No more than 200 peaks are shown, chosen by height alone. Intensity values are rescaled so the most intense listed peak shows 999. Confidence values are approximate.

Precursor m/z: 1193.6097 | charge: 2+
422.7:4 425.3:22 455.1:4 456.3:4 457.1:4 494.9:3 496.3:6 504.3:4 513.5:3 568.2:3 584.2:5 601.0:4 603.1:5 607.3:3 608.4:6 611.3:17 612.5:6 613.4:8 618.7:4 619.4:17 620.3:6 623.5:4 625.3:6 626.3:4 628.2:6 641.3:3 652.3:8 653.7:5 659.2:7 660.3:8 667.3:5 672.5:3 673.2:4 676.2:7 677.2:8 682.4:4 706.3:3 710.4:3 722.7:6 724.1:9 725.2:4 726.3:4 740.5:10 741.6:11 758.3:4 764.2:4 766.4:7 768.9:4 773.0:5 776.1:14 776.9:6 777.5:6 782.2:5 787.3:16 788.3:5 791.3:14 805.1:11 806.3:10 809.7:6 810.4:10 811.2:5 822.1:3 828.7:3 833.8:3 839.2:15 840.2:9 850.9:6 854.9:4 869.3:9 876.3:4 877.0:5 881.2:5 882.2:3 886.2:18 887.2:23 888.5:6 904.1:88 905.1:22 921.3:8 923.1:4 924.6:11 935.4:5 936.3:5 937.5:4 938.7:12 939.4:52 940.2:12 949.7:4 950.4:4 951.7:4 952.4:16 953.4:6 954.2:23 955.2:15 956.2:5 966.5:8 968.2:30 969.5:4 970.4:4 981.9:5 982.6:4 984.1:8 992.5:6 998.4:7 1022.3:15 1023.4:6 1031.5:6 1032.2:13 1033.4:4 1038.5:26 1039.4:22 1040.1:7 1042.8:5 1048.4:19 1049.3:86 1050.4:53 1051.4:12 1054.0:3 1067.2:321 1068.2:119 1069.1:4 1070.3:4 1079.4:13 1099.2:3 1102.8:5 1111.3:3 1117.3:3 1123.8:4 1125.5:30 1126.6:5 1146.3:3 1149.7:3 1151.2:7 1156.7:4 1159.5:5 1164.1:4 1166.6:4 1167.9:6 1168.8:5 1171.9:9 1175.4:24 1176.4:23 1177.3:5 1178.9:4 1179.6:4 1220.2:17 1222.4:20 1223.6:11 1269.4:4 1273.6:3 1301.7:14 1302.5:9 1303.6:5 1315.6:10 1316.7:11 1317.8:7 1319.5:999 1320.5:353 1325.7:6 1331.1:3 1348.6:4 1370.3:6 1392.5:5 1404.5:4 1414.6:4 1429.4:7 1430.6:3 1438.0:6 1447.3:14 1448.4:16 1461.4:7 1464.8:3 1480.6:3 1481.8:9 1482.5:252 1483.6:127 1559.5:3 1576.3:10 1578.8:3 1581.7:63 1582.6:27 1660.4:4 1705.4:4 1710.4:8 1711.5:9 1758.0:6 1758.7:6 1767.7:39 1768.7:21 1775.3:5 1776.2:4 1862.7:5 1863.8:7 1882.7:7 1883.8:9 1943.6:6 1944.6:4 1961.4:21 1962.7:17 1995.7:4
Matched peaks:
425.3 → y3 +LMR[Label:13C(6)]
939.4 → y8
1038.5 → y9 +V
1125.5 → y10 +S
1319.5 → y12 +PP
1482.5 → y13 +Y
1581.7 → y14 +V
1767.7 → y16 +GE
904.1 → b8
1067.2 → b9 +Y
887.2 → b8-NH3
1049.3 → b9-H2O
905.1 → b8 M+1
940.2 → y8 M+1
1068.2 → b9 M+1
1126.6 → y10 M+1
1320.5 → y12 M+1
1483.6 → y13 M+1
1582.6 → y14 M+1
1768.7 → y16 M+1
Putative peptide: YQVLDGEVYPPSVEQASVLMR[Label:13C(6)] (confidence 99%)
PTMs: a heavy SILAC label on R21
Formula: C100[13C]6H166N26O34S
Calculated monoisotopic mass: 2385.1982 Da
Precursor error: +2.8 ppm
Matched intensity: 67%
Source protein: Prostaglandin G/H synthase 1 (Ptgs1, P22437)
Protein positions: 256-276
Organism: Mus musculus
Measured neutral mass: 2385.205 Da
Order not fixed by the main ion series: Y1-D5, G6-E7, E14-V18, L19-R21

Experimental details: Sample organism: Mus musculus. Experimental condition: strain: TtT/GF; material: cultured cells; silac mix: vehicle (light) and SB431542 TGFβ receptor I inhibitor (heavy); fraction: fraction 2. Digestion was done with trypsin. Instrument: LTQ Orbitrap. Fragment tolerance: 0.5 m/z.